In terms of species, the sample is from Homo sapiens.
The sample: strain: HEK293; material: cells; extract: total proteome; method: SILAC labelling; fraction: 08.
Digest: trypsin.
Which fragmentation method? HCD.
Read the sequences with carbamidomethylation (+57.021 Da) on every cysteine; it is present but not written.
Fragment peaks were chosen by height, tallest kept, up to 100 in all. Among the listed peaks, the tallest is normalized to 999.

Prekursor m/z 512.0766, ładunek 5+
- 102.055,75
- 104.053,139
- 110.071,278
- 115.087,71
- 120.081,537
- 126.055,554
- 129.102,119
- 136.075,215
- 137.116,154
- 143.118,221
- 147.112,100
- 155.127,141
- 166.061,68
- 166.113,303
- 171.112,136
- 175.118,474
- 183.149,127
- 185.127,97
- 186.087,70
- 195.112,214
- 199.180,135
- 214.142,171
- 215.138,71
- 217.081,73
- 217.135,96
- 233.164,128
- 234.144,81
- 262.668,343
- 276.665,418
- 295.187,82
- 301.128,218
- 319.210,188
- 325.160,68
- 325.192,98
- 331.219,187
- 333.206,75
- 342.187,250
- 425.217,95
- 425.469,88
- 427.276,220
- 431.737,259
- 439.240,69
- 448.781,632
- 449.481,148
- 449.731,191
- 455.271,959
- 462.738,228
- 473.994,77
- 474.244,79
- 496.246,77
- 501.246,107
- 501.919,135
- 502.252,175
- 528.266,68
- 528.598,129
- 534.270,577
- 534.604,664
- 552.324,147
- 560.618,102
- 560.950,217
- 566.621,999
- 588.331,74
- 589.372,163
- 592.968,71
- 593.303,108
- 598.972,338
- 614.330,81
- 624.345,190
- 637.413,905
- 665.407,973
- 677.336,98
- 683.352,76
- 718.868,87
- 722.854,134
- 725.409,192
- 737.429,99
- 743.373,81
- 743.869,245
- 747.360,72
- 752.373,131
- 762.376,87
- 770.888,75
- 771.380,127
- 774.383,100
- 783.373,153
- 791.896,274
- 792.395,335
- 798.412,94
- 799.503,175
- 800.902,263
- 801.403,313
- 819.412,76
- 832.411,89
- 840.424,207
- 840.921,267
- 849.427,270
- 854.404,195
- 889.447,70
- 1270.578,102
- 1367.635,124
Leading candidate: ARNLPLPPPPPPRGGDLMAYDRR
Reliability: secure
Other possibilities: -
Modifications: none
Precursor error: -3.0 ppm
Protein's organism: Homo sapiens
Observed mass: 2555.347 Da
Order not shown by the fragments: A1-N3, P11-D16, L17-D21
Matched peaks: 104.05 Imm-M | 136.08 Imm-Y | 166.11 y2++ | 175.12 y1 | 195.11 PP internal | 276.67 b5++ | 325.16 b3-NH3 | 331.22 y2 | 333.21 b6++ | 342.19 b3 | 427.28 a4 | 455.27 b4 | 462.74 y7++ | 501.92 y13+++ | 502.25 y13+++ M+1 | 534.27 y14+++ | 534.60 y14+++ M+1 | 552.32 b5 | 566.62 y15+++ | 598.97 y16+++ | 637.41 a6 | 665.41 b6 | 743.37 y13-H2O++ | 743.87 y13-NH3++ | 752.37 y13++ | 791.90 y14-H2O++ | 792.40 y14-NH3++ | 800.90 y14++ | 801.40 y14++ M+1 | 840.42 y15-H2O++ | 840.92 y15-NH3++ | 849.43 y15++ | 889.45 y16-NH3++